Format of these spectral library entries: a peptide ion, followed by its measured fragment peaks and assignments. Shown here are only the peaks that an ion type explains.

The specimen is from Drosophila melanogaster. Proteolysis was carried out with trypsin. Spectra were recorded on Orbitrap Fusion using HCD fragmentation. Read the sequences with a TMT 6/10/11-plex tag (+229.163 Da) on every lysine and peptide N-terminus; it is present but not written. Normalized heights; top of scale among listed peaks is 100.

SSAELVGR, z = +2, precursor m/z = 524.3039
157.109 [2] (y1-H2O); 158.093 [17] (y1-NH3); 159.077 [2] (SA internal); 173.092 [3] (AE-CO internal);
175.119 [41] (y1); 185.165 [3] (LV-CO internal); 201.087 [2] (AE internal); 213.160 [2] (LV internal);
215.114 [19] (y2-NH3); 225.124 [2] (EL-H2O internal); 230.170 [30] (tag ion); 232.141 [9] (y2);
243.134 [2] (EL internal); 288.119 [6] (SAE internal); 289.208 [6] (a1); 314.172 [3] (AEL internal);
314.183 [7] (y3-NH3); 317.202 [10] (b1); 331.209 [6] (y3); 376.240 [3] (a2);
401.203 [4] (SAEL internal); 404.235 [8] (b2); 427.267 [2] (y4-NH3); 444.293 [23] (y4);
447.277 [5] (a3); 475.272 [18] (b3); 515.299 [9] (precursor-H2O²⁺); 573.337 [4] (y5);
576.320 [14] (a4); 586.304 [2] (b4-H2O); 604.315 [100] (b4); 644.374 [7] (y6);
689.405 [10] (a5); 699.389 [2] (b5-H2O); 717.399 [64] (b5); 731.406 [14] (y7);
788.473 [3] (a6); 816.468 [14] (b6); 873.489 [5] (b7)
Certainty: confident

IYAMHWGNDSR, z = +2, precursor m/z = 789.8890
136.076 [9] (immonium Y); 158.092 [5] (y1-NH3); 159.092 [17] (immonium W); 175.119 [17] (y1);
230.170 [100] (tag ion); 245.124 [6] (y2-NH3); 262.151 [84] (y2); 269.106 [4] (MH internal);
296.150 [5] (HW-CO internal); 315.259 [30] (a1); 324.145 [8] (HW internal); 340.143 [6] (AMH internal);
343.254 [32] (b1); 423.230 [7] (b5²⁺); 478.322 [6] (a2); 503.206 [5] (YAMH internal);
506.317 [28] (b2); 548.241 [10] (y5); 549.359 [7] (a3); 577.354 [43] (b3);
680.400 [6] (a4); 708.394 [47] (b4); 717.295 [5] (y6-NH3); 734.321 [15] (y6);
781.378 [4] (precursor-NH3²⁺); 817.458 [12] (a5); 845.453 [20] (b5); 871.380 [13] (y7);
1002.419 [8] (y8); 1073.456 [11] (y9); 1236.520 [24] (y10); 1317.623 [5] (b9)
Certainty: confident